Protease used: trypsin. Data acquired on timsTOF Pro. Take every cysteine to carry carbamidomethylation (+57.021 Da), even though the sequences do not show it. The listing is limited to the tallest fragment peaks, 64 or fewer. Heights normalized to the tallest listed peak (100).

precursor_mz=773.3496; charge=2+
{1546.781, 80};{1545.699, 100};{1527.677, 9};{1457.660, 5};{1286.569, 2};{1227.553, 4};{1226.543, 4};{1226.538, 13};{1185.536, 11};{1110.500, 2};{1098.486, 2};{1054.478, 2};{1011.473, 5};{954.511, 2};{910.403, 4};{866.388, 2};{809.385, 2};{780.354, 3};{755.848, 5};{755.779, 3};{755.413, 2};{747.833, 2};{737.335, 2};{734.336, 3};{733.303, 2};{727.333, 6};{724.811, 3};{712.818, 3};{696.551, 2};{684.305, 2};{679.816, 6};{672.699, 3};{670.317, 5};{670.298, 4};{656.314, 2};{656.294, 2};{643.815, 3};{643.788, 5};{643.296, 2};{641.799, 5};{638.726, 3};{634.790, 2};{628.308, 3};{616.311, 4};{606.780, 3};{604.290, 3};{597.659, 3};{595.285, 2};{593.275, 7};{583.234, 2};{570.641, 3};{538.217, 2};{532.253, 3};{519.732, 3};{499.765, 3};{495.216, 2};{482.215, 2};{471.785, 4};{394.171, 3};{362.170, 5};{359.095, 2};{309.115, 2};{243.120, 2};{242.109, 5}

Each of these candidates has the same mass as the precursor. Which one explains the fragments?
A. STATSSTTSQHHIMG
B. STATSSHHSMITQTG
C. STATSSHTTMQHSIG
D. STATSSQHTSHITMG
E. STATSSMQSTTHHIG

A
Tally of matched b and y ions: 11 for A, 6 for B, 6 for C, 7 for D and 6 for E.

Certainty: 99%
Assignments: 242.109 is b3-H2O, 593.275 is y11^2, 634.790 is y12-H2O^2, 643.788 is y12^2, 670.298 is y13-H2O^2, 670.317 is b13^2, 727.333 is b14-NH3^2, 737.335 is b8, 809.385 is y7, 910.403 is y8, 1011.473 is y9, 1098.486 is y10, 1185.536 is y11, 1226.538 is b12, 1286.569 is y12, 1545.699 is precursor